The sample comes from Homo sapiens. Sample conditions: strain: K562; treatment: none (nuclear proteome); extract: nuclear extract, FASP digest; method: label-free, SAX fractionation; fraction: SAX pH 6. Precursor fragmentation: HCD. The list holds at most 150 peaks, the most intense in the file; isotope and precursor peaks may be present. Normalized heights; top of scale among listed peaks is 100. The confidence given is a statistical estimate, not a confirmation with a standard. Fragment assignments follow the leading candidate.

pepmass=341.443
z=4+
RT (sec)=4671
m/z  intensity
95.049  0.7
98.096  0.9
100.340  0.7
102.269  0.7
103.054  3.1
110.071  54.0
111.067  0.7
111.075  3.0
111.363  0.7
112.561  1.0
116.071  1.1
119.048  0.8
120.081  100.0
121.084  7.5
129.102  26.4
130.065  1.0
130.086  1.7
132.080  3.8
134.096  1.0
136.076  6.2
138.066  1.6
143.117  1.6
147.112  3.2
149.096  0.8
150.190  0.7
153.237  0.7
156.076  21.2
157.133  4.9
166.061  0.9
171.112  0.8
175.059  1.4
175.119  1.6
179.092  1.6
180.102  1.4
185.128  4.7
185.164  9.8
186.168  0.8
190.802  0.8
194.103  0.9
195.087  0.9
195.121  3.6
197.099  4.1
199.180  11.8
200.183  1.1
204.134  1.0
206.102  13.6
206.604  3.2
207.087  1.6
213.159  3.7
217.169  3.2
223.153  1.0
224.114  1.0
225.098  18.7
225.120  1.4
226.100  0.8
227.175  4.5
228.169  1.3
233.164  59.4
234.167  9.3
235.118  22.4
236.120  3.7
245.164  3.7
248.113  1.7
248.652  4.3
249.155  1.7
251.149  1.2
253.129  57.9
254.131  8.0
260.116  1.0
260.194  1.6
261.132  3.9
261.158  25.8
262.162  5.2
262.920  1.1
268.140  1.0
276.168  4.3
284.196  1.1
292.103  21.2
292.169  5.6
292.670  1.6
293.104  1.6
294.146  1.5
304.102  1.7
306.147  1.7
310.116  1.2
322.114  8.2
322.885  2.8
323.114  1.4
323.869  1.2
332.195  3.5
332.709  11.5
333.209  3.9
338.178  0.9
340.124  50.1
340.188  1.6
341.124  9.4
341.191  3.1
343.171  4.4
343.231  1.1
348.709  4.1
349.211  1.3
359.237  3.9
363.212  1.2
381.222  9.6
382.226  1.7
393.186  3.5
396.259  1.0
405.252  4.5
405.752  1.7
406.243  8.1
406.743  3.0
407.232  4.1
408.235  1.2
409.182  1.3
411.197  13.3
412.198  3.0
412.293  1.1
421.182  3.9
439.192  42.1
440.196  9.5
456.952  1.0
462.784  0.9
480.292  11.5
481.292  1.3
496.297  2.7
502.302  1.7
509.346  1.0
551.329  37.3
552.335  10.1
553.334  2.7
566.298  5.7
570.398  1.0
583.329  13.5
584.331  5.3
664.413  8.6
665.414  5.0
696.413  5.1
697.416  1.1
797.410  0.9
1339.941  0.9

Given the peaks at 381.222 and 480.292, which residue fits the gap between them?
Gap 99.070: valine (V), residue mass 99.068.

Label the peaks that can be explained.
156.076 y1, 253.129 y2, 381.222 y3, 480.292 y4, 551.329 y5, 276.168 y5 2+, 664.413 y6, 332.709 y6 2+, 406.243 y7 2+, 462.784 y8 2+, 225.098 b2, 439.192 b4, 138.066 y1-H2O, 235.118 y2-H2O, 363.212 y3-H2O, 207.087 b2-H2O, 322.114 b3-H2O, 421.182 b4-H2O, 411.197 a4, 143.117 int AV-CO, 157.133 int LA-CO, 171.112 int AV, 185.128 int LA, 185.164 int VL-CO, 213.159 int VL, 228.169 int VK, 233.164 int LF-CO, 261.158 int LF, 284.196 int LAV, 332.195 int FLA, 396.259 int AVKP, 412.293 int LAVK, 110.071 Imm-H, 120.081 Imm-F, 111.075 Imm-H 13C, 121.084 Imm-F 13C, 186.168 int VL-CO 13C, 226.100 b2 13C, 234.167 int LF-CO 13C, 236.120 y2-H2O 13C, 254.131 y2 13C, 262.162 int LF 13C, 323.114 b3-H2O 13C, 333.209 y6 2+ 13C, 382.226 y3 13C, 406.743 y7 2+ 13C, 412.198 a4 13C, 440.196 b4 13C, 481.292 y4 13C, 552.335 y5 13C, 553.334 y5 13C2, 665.414 y6 13C

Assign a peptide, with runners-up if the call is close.
1) HSDVLFLAVKPH (prob. 99%)

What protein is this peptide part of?
Pyrroline-5-carboxylate reductase 1, mitochondrial (PYCR1, P32322), residues 62 to 73 (other genes whose proteins hold it: 1).

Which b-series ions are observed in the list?
b2 and b4.

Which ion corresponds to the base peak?
Peak m/z 120.081 -> Imm-F: the immonium ion of phenylalanine.